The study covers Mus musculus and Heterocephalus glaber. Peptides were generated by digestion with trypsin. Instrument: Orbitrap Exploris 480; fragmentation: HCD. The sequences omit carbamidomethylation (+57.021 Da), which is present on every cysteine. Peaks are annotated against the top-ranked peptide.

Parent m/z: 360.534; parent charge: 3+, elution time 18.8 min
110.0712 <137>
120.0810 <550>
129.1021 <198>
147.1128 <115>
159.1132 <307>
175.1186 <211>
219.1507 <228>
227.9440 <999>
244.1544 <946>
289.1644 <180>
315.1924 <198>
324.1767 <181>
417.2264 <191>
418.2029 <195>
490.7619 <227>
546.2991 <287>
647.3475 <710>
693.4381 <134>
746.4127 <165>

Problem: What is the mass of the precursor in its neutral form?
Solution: Neutral mass: 1078.580 Da; formula: (m/z − 1.00728) × 3.

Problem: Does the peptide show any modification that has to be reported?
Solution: No reportable modification.

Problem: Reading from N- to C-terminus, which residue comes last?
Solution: Residue: arginine (R).

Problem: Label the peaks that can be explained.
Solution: 175.1186: y1, 289.1644: y2, 418.2029: y3, 546.2991: y4, 647.3475: y5, 324.1767: y5++, 746.4127: y6, 417.2264: y7++, 490.7619: y8++, 219.1507: a2, 120.0810: immonium F

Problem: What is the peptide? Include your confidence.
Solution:
#1 VFSVTKENR, 99%